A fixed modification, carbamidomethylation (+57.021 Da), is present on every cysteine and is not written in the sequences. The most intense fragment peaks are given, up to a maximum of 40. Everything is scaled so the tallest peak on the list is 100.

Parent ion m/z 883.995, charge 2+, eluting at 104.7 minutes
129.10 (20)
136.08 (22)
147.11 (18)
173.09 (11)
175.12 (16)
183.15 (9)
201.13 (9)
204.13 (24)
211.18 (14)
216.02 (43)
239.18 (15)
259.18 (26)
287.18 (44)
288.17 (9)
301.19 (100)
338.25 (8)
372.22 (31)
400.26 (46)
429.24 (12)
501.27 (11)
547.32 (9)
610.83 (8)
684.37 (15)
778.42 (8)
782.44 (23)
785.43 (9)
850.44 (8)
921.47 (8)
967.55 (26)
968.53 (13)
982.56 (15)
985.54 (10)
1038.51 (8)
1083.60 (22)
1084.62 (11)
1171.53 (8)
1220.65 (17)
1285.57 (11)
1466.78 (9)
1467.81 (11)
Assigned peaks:
y1 147.11
y2 204.13
y3 301.19
y4 372.22
y5 501.27
y8 782.44
y10 982.56
y11 1083.60
y12 1220.65
y12²⁺ 610.83
y13²⁺ 684.37
b2 287.18
b3 400.26
b4 547.32
b6 785.43
b8 985.54
b13 1466.78
y1-H2O 129.10
b8-H2O 967.55
a2 259.18
Candidate peptides:
- [+26.0157]-LFLFHTSLPIAEAPGK [0.90]
Calculated mass: 1765.9767 Da
Bond coverage: 11 of 15
Organism: Mus musculus
Neutral mass: 1765.975 Da
Residues the ladder does not order: L1-F2, S7-L8, P9-A11

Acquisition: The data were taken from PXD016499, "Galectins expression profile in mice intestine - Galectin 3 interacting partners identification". Taxon: Mus musculus. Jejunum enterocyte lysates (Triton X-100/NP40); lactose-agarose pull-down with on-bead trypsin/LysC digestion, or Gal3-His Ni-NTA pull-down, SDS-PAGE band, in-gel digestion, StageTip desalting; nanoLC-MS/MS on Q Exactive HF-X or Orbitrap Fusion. Conditions of this sample: strain: C57BL/6; material: jejunum enterocytes. Digestion was done with trypsin. Peptide fragmentation: HCD.